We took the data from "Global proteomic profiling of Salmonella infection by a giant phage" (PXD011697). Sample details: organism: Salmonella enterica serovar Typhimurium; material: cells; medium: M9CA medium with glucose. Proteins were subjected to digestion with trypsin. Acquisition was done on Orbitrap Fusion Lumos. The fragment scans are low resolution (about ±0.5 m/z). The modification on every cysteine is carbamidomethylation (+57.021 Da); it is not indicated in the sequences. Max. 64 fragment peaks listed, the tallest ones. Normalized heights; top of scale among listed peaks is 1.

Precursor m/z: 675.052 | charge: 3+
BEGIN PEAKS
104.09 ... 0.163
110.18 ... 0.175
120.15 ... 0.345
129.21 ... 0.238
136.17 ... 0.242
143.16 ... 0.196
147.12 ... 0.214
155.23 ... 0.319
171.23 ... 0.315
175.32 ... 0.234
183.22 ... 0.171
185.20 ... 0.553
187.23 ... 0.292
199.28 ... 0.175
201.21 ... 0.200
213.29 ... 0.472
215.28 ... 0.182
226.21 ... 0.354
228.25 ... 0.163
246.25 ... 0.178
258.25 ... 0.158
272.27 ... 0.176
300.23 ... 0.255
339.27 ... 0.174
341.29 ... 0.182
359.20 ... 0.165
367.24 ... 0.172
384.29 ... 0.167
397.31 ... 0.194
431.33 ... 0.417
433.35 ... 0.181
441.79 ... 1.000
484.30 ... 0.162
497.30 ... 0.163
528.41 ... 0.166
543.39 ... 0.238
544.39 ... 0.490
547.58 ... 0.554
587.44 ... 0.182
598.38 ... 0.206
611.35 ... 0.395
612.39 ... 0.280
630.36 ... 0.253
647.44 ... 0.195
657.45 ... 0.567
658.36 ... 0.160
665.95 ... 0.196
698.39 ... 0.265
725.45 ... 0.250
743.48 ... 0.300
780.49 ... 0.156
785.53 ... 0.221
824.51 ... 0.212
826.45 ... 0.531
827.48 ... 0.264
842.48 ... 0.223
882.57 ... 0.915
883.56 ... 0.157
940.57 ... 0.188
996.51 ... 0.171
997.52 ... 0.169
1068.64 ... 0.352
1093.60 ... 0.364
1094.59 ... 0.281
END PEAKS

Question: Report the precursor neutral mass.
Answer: 2022.134 Da. Working: subtract the proton mass 1.00728 from the m/z, then multiply by 3.

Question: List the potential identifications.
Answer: VASGLDSLVLGEPQILGQVK, probability 99%

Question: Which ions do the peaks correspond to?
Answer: y1 at 147.12 | y2 at 246.25 | y4 at 431.33 | y5 at 544.39 | y6 at 657.45 | y7 at 785.53 | y8 at 882.57 | y8(2+) at 441.79 | y10 at 1068.64 | b2 at 171.23 | b3 at 258.25 | b6 at 543.39 | b7 at 630.36 | b8 at 743.48 | b9 at 842.48 | y2-18 at 228.25 | b8-18 at 725.45 | b9-18 at 824.51 | a2 at 143.16 | y6 iso1 at 658.36

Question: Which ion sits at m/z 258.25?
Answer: m/z 258.25 represents b3, namely the first 3 residues (VAS), charge 1+.

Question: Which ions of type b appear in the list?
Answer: b2, b3, b6, b7, b8 and b9.

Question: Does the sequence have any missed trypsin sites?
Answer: None present.